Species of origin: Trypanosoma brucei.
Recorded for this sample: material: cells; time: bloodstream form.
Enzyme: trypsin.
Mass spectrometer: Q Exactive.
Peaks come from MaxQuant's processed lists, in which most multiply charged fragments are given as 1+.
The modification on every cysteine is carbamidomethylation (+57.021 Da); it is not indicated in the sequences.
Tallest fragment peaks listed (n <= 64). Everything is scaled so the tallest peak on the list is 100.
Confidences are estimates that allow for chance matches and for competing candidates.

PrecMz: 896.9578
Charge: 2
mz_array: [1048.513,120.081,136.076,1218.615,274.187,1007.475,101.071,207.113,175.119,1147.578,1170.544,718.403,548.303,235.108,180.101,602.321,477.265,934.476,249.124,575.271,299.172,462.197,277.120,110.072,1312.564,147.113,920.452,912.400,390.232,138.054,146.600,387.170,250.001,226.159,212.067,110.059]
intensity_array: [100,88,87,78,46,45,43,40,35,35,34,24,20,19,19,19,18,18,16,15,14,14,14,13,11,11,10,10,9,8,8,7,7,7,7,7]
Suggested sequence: FEQGIAVNSEGLASGSVK
Match probability: 99%
Monoisotopic mass: 1791.9003 Da | Precursor error: +0.4 ppm | Share of listed intensity explained: 55% | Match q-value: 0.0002
Peaks accounted for:
* 147.113 = y1
* 390.232 = y4
* 477.265 = y5
* 548.303 = y6
* 718.403 = y8
* 934.476 = y10
* 1048.513 = y11
* 1147.578 = y12
* 1218.615 = y13
* 277.120 = b2
* 462.197 = b4
* 575.271 = b5
* 387.170 = b3-H2O
* 249.124 = a2
* 299.172 = internal QGI
* 101.071 = immonium Q
* 120.081 = immonium F